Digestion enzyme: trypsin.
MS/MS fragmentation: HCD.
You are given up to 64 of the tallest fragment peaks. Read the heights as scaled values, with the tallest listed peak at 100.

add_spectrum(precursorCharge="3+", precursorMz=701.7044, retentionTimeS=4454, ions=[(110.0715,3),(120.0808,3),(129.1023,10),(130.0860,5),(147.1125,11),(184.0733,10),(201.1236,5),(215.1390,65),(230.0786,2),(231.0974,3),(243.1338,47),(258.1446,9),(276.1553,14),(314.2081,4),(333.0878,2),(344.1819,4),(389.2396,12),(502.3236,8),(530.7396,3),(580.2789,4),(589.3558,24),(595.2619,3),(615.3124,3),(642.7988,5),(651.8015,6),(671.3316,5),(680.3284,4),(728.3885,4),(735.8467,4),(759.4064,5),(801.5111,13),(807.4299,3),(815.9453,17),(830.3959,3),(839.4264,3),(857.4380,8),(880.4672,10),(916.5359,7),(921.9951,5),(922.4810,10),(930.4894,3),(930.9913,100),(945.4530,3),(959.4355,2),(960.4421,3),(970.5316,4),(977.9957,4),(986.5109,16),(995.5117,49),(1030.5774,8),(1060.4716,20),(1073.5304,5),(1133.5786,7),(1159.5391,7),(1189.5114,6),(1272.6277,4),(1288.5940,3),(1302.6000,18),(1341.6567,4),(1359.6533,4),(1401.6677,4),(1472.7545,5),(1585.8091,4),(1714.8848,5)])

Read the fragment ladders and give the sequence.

Precursor m/z 701.7044, charge 3+, neutral mass 2102.091 Da.

y ladder as read from the C-terminus, with water plus a proton (19.018) as the base:
y1 147.1125: +128.0947 = K
y2 276.1553: +129.0428 = E
y3 389.2396: +113.0843 = L/I
y4 502.3236: +113.0840 = L/I
y5 589.3558: +87.0322 = S
y7 801.5111: +212.1553 = perhaps L/I + V (order unknown)
y8 916.5359: +115.0248 = D
y9 1030.5774: +114.0415 = N
y10 1133.5786: +103.0012 = C
Difference between MH+ and the last y ion: 969.52 = a gap (residues unknown)

b ions in order from the N-terminus, measured from a proton (1.007):
b2 243.1338: +242.1265 = perhaps E + L/I, or K + N (order unknown)
b3 344.1819: +101.0481 = T
b? 857.4380: +513.2561 = a gap (residues unknown)
b? 1073.5304: +216.0924 = perhaps D + T, or E + S (order unknown)
b? 1302.6000: +229.0696 = perhaps D + N (order unknown)
b? 1401.6677: +99.0677 = V

From b 857.4380, y 1133.5786 and the neutral mass: 113.09 = L/I
From b 1401.6677, y 589.3558 and the neutral mass: 113.08 = L/I

Combined: [242.1265]T[513.2561]LCNDVLSLLEK. These steps give only the mass of each gap. Each L may be isoleucine.

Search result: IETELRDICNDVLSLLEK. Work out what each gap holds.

Gap 242.1265 -> IE (242.127)
Gap 513.2561 -> ELRD (513.255)
Whole peptide: calculated 2102.093 Da, measured 2102.091.

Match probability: 99%
Matched peaks: 129.1023 -> y1-18, 130.0860 -> y1-17, 147.1125 -> y1, 201.1236 -> internal-LS, 215.1390 -> a2, 230.0786 -> internal-ND, 231.0974 -> internal-ET, 243.1338 -> b2, 258.1446 -> y2-18, 276.1553 -> y2, 314.2081 -> internal-LSL, 333.0878 -> internal-CND, 344.1819 -> b3, 389.2396 -> y3, 502.3236 -> y4, 589.3558 -> y5, 642.7988 -> b11-18^2, 651.8015 -> b11^2, 759.4064 -> y13^2, 801.5111 -> y7, 807.4299 -> y14-17^2, 815.9453 -> y14^2, 839.4264 -> b7-18, 857.4380 -> b7, 880.4672 -> y15^2, 916.5359 -> y8, 922.4810 -> y16-17^2, 930.9913 -> y16^2, 986.5109 -> y17-18^2, 995.5117 -> y17^2, 1030.5774 -> y9, 1073.5304 -> b9, 1133.5786 -> y10, 1302.6000 -> b11, 1401.6677 -> b12